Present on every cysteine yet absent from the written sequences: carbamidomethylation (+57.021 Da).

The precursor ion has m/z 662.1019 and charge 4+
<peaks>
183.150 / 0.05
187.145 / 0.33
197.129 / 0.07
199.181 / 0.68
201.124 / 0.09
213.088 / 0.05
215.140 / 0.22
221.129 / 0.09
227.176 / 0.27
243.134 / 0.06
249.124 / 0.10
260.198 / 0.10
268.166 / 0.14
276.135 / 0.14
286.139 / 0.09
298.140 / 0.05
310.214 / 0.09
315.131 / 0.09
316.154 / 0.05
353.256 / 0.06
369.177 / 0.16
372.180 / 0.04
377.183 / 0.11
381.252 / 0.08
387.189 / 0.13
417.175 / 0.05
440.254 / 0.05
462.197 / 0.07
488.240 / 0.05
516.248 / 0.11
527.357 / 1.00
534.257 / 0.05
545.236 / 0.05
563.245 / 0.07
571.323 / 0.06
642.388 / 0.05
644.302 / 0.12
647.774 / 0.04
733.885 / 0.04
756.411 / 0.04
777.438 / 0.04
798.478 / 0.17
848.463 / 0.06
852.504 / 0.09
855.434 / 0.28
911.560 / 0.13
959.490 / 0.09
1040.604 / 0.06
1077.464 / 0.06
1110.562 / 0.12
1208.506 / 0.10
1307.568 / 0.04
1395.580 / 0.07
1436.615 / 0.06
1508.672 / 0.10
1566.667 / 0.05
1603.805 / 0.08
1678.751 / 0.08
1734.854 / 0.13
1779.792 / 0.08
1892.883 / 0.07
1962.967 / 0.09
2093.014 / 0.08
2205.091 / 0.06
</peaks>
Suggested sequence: LIITLEEVMHDSSHELGVDPGLIK
How sure: high
Theoretical neutral mass: 2644.3782 Da | Precursor error: +0.1 ppm | Share of listed intensity explained: 54% | Bonds covered: 13 of 23 | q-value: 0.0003 | From protein: Endonuclease NucS (nucS, A0ABY3YY51) | Protein positions: 73-96 | Protein's organism: Streptomyces rimosus | Stretches of unproven order: I3-T4, L5-E6, E7-V8, D11-H14, G17-V18, P20-G21, I23-K24
Peak labels: 187.145 y3(2+), 197.129 internal IT-H2O, 199.181 a2, 213.088 internal DP, 215.140 internal IT, 227.176 b2, 243.134 internal LE, 260.198 y2, 268.166 internal PGL, 369.177 internal GVDP, 372.180 internal LEE, 381.252 internal PGLI, 527.357 y5, 642.388 y6, 733.885 y14(2+), 798.478 y8, 911.560 b8, 1040.604 y10, 1603.805 y15, 1734.854 b15, 1962.967 y18, 2205.091 y20

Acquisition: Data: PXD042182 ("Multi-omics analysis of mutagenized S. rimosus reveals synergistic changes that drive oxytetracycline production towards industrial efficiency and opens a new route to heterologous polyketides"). Sample organism: Streptomyces rimosus subsp. rimosus. Experimental condition: material: cells. The proteins underwent trypsin digestion. Recorded on Q Exactive HF. The peak lists were processed by MaxQuant, which moves fragments of known charge to their 1+ m/z.